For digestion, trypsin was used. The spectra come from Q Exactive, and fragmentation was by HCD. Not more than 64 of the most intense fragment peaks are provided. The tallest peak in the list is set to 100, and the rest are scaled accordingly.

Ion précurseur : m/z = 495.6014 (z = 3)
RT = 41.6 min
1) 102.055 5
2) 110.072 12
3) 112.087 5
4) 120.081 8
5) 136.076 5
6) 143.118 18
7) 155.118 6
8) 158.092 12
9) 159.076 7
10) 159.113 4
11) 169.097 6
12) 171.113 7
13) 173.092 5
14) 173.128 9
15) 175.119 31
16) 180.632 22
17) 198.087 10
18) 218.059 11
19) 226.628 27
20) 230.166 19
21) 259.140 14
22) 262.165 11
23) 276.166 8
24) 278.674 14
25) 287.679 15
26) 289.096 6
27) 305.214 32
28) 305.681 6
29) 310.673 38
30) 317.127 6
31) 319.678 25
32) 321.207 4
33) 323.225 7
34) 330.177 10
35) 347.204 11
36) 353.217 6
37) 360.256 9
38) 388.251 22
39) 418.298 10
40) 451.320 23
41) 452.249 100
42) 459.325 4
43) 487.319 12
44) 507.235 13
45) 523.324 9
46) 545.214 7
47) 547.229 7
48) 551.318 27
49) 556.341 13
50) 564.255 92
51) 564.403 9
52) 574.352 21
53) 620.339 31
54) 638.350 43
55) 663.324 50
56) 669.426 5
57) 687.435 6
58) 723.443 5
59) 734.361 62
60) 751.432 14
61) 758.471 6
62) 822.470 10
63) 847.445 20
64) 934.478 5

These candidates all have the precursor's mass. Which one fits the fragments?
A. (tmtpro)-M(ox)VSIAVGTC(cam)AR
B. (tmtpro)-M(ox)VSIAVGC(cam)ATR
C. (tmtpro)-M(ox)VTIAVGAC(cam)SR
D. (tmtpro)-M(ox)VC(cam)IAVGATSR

B, peptide (tmtpro)-M(ox)VSIAVGC(cam)ATR. Matched b and y ion counts: 12 for A, 14 for B, 4 for C and 4 for D.

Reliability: near certain, 99%
Assignments: {"y1+": 175.12, "y2+": 276.17, "y3+": 347.20, "y4+": 507.24, "y5+": 564.26, "y6+": 663.32, "y7+": 734.36, "y8+": 847.45, "y9+": 934.48, "b1+": 452.25, "b2+": 551.32, "b3+": 638.35, "b4+": 751.43, "b5+": 822.47, "y1-NH3+": 158.09, "y2-NH3+": 259.14, "y3-NH3+": 330.18, "y5-NH3+": 547.23, "b2-CH4SO+": 487.32, "b3-CH4SO+": 574.35, "b3-H2O+": 620.34, "b4-CH4SO+": 687.44, "b5-CH4SO+": 758.47, "a2+": 523.32, "a4+": 723.44, "internal-AV-CO": 143.12, "internal-AV": 171.11, "internal-AT": 173.09, "internal-GC(cam)": 218.06, "internal-GC(cam)A": 289.10, "internal-VGC(cam)": 317.13, "imm R-NH3": 112.09, "intact tag": 305.21}